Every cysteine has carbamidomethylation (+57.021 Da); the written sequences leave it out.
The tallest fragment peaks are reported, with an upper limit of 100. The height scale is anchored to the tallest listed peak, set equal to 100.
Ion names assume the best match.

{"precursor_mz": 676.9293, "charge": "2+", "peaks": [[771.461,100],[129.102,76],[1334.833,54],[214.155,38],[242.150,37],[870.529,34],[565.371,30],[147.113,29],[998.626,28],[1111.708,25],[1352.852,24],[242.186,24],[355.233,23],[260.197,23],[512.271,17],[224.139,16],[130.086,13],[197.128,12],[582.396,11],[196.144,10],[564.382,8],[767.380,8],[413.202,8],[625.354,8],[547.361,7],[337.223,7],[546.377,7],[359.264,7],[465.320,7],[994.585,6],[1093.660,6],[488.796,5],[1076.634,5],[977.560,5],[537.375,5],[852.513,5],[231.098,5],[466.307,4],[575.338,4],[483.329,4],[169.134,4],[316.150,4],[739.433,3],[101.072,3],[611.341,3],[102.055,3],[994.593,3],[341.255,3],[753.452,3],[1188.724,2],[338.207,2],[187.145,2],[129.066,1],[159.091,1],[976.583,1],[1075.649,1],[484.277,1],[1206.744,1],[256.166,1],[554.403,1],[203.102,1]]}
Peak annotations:
771.46  y7
129.10  y1-H2O
214.16  a2
242.15  b2
870.53  y8
565.37  b5-NH3
147.11  y1
998.63  y9
1111.71  y10
1352.85  prec
242.19  y2-H2O
355.23  b3
260.20  y2
512.27  int. PVSEV
224.14  b2-H2O
130.09  y1-NH3
197.13  int. VP
582.40  b5
564.38  b5-H2O
413.20  int. PVSE
625.35  int. PVSEVI
337.22  b3-H2O
359.26  y3
465.32  b4-H2O
1093.66  b10
488.80  b9-H2O^2
1076.63  b10-NH3
977.56  b9-NH3
852.51  y8-H2O
466.31  b4-NH3
575.34  y5
483.33  b4
169.13  int. VP-CO
316.15  int. VSE
101.07  a1
102.06  E immonium
994.59  b9
341.26  y3-H2O
753.45  y7-H2O
1188.72  b11-H2O
338.21  b3-NH3
976.58  b9-H2O
1075.65  b10-H2O
1206.74  b11
554.40  a5
Best candidate: QLLKVPVSEVIK (99%)
Molecular formula: C63H113N15O17 | Share of listed intensity explained: 85% | Backbone bonds with an ion: 8 of 11 | Protein's organism: Nitrososphaera viennensis | Measured neutral mass: 1351.844 Da | Order taken from the database: Q1-L2, P6-V7, S8-E9

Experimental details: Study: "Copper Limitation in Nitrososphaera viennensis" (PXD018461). In terms of species, the sample is from Nitrososphaera viennensis EN76. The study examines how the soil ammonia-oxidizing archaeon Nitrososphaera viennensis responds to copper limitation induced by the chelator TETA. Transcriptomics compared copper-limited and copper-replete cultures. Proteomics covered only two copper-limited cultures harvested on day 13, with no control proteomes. The sample: strain: EN76; material: cells; treatment: copper limitation (TETA chelator); time: 13 days; extract: TRIzol protein extract. Enzymatic digestion was performed using trypsin. Note that the instrument was Q Exactive Plus. Processing: isotope clusters collapsed and converted to charge 1; other peaks left as measured.